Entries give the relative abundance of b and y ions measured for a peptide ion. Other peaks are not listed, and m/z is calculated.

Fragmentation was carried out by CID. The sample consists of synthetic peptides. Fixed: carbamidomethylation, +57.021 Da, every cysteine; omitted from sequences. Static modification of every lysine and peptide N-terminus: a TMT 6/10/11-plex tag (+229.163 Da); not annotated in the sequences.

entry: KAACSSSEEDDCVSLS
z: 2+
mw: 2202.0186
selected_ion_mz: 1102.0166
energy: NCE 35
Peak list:
587.428,8 b1
640.339,10 b8++
658.465,5 b2
704.861,14 b9++
729.502,5 b3
762.374,63 b10++
819.888,100 b11++
889.533,6 b4
899.903,78 b12++
949.437,83 b13++
976.565,5 b5
992.953,78 b14++
1049.495,47 b15++
1063.597,7 b6
1150.629,4 b7
1279.672,10 b8
1408.714,6 b9
1523.741,10 b10
1638.768,7 b11
1897.867,1 b13
END

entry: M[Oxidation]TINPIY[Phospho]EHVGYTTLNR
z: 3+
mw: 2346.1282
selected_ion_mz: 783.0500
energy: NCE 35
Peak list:
377.206,1 b1
402.246,1 y3
478.253,1 b2
503.294,3 y4
530.780,5 y9++
591.337,3 b3
595.302,1 y10++
604.341,4 y5
705.380,10 b4
712.828,18 b9++
716.816,4 y11++
762.362,100 b10++
767.405,7 y6
773.359,3 y12++
790.873,1 b11++
821.885,7 y13++
824.426,40 y7
872.404,3 b12++
878.906,4 y14++
915.517,3 b6
923.495,15 y8
935.448,2 y15++
985.972,2 y16++
1060.553,5 y9
1087.016,3 b16++
1158.547,2 b7
1189.596,4 y10
1287.589,6 b8
1432.626,2 y11
END

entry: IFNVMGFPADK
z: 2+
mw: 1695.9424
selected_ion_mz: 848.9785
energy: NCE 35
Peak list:
343.254,18 b1
376.276,76 y1
490.323,16 b2
491.303,12 y2
562.340,3 y3
604.366,49 b3
659.393,100 y4
703.434,50 b4
806.461,19 y5
834.474,28 b5
863.482,35 y6
891.496,33 b6
994.523,54 y7
1038.564,65 b7
1093.591,13 y8
1135.617,1 b8
1206.654,5 b9
1207.634,15 y9
1321.681,43 b10
1354.703,24 y10
END

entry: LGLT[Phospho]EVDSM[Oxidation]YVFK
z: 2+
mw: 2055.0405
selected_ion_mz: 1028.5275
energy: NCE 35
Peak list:
343.254,27 b1
376.276,57 y1
400.276,23 b2
510.275,1 y6++
513.360,36 b3
523.344,64 y2
567.789,4 y7++
617.323,2 y8++
622.413,28 y3
681.844,5 y9++
694.374,19 b4
772.351,7 y10++
785.476,40 y4
823.416,21 b5
828.893,4 y11++
857.404,7 y12++
922.485,58 b6
932.511,14 y5
1019.543,65 y6
1037.512,53 b7
1124.544,5 b8
1134.570,56 y7
1233.639,37 y8
1271.579,4 b9
1362.681,100 y9
1434.642,11 b10
1533.711,19 b11
1543.695,4 y10
1656.779,2 y11
1680.779,12 b12
1713.801,9 y12
END

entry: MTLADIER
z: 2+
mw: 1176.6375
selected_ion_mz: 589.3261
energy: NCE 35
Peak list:
175.119,7 y1
304.162,1 y2
361.211,6 b1
417.246,73 y3
462.258,5 b2
532.273,2 y4
603.310,2 y5
646.380,7 b4
716.394,4 y6
761.406,100 b5
817.441,11 y7
874.491,10 b6
1003.533,21 b7
END

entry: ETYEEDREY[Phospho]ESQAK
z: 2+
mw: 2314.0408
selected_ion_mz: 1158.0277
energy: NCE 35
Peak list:
359.213,3 b1
376.276,11 y1
447.313,7 y2
460.260,2 b2
575.371,2 y3
623.324,6 b3
641.293,1 b8++
660.313,2 y8++
662.403,26 y4
717.827,1 y9++
752.366,15 b4
791.446,7 y5
827.330,2 b10++
881.409,21 b5
928.401,8 y12++
934.875,4 b12++
970.393,6 b13++
978.925,28 y13++
996.436,100 b6
1034.476,10 y6
1281.580,12 b8
1319.619,53 y8
1434.646,6 y9
1524.609,3 b9
1563.689,3 y10
1653.652,11 b10
1692.732,2 y11
1740.684,2 b11
1855.795,2 y12
1868.743,3 b12
1939.780,9 b13
1956.843,4 y13
END

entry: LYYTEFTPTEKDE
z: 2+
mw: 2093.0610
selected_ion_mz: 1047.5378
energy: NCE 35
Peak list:
343.254,16 b1
506.318,23 b2
620.345,16 y3
669.381,20 b3
713.351,6 y10++
749.388,6 y4
770.429,16 b4
850.436,5 y5
876.414,2 y12++
899.471,49 b5
916.498,19 b11++
947.488,73 y6
974.011,100 b12++
1048.536,2 y7
1147.587,40 b7
1195.604,29 y8
1324.647,12 y9
1345.688,4 b9
1425.695,20 y10
1474.730,6 b10
1588.758,14 y11
1751.821,16 y12
END

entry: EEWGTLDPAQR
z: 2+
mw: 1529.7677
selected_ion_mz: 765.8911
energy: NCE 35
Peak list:
359.213,2 b1
374.215,2 y3
471.267,90 y4
488.255,6 b2
586.788,8 y10++
674.335,2 b3
699.378,3 y6
731.356,1 b4
832.404,2 b5
857.448,2 y8
945.488,2 b6
1043.527,5 y9
1060.515,100 b7
1172.569,4 y10
1356.663,1 b10
END